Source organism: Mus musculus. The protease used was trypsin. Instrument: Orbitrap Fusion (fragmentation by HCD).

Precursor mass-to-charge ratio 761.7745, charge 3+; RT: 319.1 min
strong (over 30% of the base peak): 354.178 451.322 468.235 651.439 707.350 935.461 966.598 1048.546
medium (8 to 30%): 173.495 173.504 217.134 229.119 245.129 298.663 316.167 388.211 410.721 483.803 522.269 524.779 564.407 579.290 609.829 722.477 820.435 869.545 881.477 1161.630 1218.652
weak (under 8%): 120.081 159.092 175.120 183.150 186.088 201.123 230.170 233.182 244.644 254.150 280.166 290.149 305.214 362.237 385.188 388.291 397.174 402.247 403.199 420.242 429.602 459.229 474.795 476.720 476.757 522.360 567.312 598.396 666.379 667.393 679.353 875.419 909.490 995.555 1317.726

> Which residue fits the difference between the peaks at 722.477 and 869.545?
The interval measures 147.068 and matches phenylalanine (F), residue mass 147.068.

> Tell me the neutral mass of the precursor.
Mass (neutral) 2282.302 Da, computed as (m/z − 1.00728) × 3.

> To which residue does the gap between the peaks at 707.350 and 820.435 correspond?
Spacing 113.085 -> leucine or isoleucine (L/I), residue mass 113.084.

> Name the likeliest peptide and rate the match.
(tmtpro)-GC(cam)GQLDLLGVPFASLK(tmtpro)
ID confidence: 99%
Lower-ranked matches: none

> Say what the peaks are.
m/z 120.081: immonium F
m/z 186.088: internal-GQ
m/z 201.123: internal-SL
m/z 217.134: internal-PF-CO
m/z 229.119: internal-LD
m/z 245.129: internal-PF
m/z 254.150: internal-GVP
m/z 305.214: intact tag
m/z 316.167: internal-PFA
m/z 362.237: b1
m/z 403.199: internal-PFAS
m/z 451.322: y1
m/z 474.795: y6-H2O²⁺
m/z 483.803: y6²⁺
m/z 522.269: b2
m/z 564.407: y2
m/z 579.290: b3
m/z 651.439: y3
m/z 679.353: a4
m/z 707.350: b4
m/z 722.477: y4
m/z 820.435: b5
m/z 869.545: y5
m/z 935.461: b6
m/z 966.598: y6
m/z 1048.546: b7
m/z 1161.630: b8
m/z 1218.652: b9
m/z 1317.726: b10

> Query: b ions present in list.
b1, b2, b3, b4, b5, b6, b7, b8, b9 and b10.

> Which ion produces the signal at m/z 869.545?
At m/z 869.545 the ion is y5, which denotes the last 5 residues (FASLK), charge 1+.

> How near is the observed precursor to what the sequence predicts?
Error +2.8 ppm vs. calculated m/z 761.7724.

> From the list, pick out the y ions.
y1, y2, y3, y4, y5 and y6.